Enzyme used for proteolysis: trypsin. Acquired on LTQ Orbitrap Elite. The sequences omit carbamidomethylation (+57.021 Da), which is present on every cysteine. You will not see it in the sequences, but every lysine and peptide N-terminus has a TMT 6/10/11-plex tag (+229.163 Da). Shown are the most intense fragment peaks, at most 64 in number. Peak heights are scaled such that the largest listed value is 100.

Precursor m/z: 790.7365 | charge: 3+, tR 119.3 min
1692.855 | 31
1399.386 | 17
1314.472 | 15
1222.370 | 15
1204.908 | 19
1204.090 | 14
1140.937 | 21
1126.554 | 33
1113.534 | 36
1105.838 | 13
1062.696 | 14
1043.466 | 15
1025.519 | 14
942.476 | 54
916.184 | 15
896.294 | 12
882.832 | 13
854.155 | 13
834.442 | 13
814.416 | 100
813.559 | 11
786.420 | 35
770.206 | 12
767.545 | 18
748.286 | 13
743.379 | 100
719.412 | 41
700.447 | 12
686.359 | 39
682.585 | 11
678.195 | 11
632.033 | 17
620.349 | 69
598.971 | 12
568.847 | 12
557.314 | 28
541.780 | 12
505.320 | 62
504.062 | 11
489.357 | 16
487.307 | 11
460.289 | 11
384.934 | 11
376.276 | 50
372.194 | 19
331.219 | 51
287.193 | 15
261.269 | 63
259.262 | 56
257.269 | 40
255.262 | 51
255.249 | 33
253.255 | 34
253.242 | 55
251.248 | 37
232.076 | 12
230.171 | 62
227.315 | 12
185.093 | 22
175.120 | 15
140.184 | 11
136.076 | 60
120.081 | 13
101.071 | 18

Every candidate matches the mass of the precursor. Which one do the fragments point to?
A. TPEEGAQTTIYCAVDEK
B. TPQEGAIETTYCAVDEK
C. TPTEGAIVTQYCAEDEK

Select A (TPEEGAQTTIYCAVDEK).

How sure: 0.99
Explained peaks: imm. Q 101.071, imm. Y 136.076, intact tag 230.171, CA internal 232.076, b1 331.219, y1 376.276, y2-H2O 487.307, y2 505.320, b3 557.314, y3 620.349, b4 686.359, y4 719.412, b5 743.379, a6 786.420, b6 814.416, b7 942.476, b8-H2O 1025.519, b9-H2O 1126.554